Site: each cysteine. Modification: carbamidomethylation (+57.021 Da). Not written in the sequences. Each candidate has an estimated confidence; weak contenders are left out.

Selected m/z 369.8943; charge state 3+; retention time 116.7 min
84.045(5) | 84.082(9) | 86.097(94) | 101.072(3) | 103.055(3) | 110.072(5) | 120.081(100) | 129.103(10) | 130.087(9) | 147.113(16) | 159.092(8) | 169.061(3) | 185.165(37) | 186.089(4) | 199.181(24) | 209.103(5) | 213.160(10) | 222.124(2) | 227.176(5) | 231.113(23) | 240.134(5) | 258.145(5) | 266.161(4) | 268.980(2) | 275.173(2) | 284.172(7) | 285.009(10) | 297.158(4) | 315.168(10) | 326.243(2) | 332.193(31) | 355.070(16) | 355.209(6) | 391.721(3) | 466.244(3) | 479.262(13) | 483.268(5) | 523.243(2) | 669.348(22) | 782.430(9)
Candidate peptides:
1. IIVIWQAHK - 0.99
Calculated mass: 1106.6600 Da; Error: +0.9 ppm; Intensity explained: 56%; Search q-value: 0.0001; From protein: UDP-N-acetylmuramate--L-alanine ligase (murC, O25340); Location: 347-355; Species: Helicobacter pylori; Observed mass: 1106.661 Da
Matched peaks: 147.113 = y1, 284.172 = y2, 355.209 = y3, 483.268 = y4, 669.348 = y5, 782.430 = y6, 391.721 = y6^2, 227.176 = b2, 326.243 = b3, 129.103 = y1-H2O, 130.087 = y1-NH3, 266.161 = y2-H2O, 466.244 = y4-NH3, 199.181 = a2, 185.165 = int(IV-CO), 209.103 = int(AH), 213.160 = int(IV), 523.243 = int(WQAH), 84.045 = imm. Q-NH3, 84.082 = imm. K-NH3, 86.097 = imm. L/I, 101.072 = imm. Q, 110.072 = imm. H, 159.092 = imm. W

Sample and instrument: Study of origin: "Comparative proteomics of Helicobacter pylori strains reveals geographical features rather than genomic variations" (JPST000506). Conditions of this sample: organism: Helicobacter pylori. Digestion protease: trypsin.